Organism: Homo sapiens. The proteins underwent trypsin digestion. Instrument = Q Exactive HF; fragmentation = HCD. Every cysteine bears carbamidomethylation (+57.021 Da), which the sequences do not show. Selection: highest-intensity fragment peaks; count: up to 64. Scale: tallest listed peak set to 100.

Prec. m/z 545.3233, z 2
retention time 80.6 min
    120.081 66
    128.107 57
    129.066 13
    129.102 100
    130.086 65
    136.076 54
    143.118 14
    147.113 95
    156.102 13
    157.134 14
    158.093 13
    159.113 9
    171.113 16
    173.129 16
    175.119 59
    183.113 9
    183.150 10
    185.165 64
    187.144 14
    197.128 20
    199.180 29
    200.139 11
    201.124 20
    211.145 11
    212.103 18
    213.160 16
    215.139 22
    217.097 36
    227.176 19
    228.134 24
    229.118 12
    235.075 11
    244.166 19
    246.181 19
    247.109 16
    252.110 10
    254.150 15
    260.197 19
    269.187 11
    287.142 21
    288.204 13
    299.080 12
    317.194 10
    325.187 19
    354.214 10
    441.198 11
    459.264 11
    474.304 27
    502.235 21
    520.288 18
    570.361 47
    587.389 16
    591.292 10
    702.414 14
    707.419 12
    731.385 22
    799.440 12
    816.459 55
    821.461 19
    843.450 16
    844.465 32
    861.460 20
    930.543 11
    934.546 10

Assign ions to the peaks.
{"147.113": "y1", "246.181": "y2", "570.361": "y5", "707.419": "y6", "354.214": "y6^2+", "821.461": "y7", "934.546": "y8", "156.102": "b1", "269.187": "b2", "520.288": "b4", "731.385": "b6", "844.465": "b7", "129.102": "y1-H2O", "130.086": "y1-NH3", "459.264": "y8-NH3^2+", "128.107": "a1", "325.187": "int PNI"}

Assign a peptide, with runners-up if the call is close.
[Acetyl]-ILNHPNIVK [90%]